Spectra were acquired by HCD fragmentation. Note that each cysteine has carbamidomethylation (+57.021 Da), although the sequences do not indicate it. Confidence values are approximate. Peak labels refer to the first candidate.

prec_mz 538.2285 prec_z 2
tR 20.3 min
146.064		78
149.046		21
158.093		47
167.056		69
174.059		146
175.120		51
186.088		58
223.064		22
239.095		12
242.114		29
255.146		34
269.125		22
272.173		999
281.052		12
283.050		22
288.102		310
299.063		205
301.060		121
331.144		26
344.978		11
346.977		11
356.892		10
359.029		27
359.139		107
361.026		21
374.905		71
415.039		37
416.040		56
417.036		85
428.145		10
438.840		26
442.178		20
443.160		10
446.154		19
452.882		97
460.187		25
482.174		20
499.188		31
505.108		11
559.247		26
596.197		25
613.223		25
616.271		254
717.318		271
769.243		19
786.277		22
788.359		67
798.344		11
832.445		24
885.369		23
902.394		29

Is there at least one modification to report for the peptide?
Yes. Mods: acetylation on the N-terminus.

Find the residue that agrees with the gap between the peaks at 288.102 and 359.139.
The gap equals 71.037 and corresponds to alanine (A), which has a residue mass of 71.037.

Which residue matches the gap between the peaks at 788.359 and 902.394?
The two peaks differ by 114.035; this matches asparagine (N), residue mass 114.043.

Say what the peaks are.
175.120 (y_1) | 272.173 (y_2) | 559.247 (y_5) | 616.271 (y_6) | 717.318 (y_7) | 788.359 (y_8) | 902.394 (y_9) | 174.059 (b_1) | 288.102 (b_2) | 359.139 (b_3) | 460.187 (b_4) | 158.093 (y_1-NH3) | 255.146 (y_2-NH3) | 885.369 (y_9-NH3) | 442.178 (b_4-H2O) | 443.160 (b_4-NH3) | 786.277 (b_8-H2O) | 146.064 (a_1) | 331.144 (a_3) | 186.088 (NA internal)

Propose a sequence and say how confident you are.
[+42.0106]-MNATGGDDPR
Confidence: firm, 99%

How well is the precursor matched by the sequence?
+2.3 ppm, based on a calculated m/z of 538.2273.

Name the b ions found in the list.
b1, b2, b3 and b4.

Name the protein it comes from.
E3 ubiquitin-protein ligase parkin (PRKN, O60260), residues 80 to 89.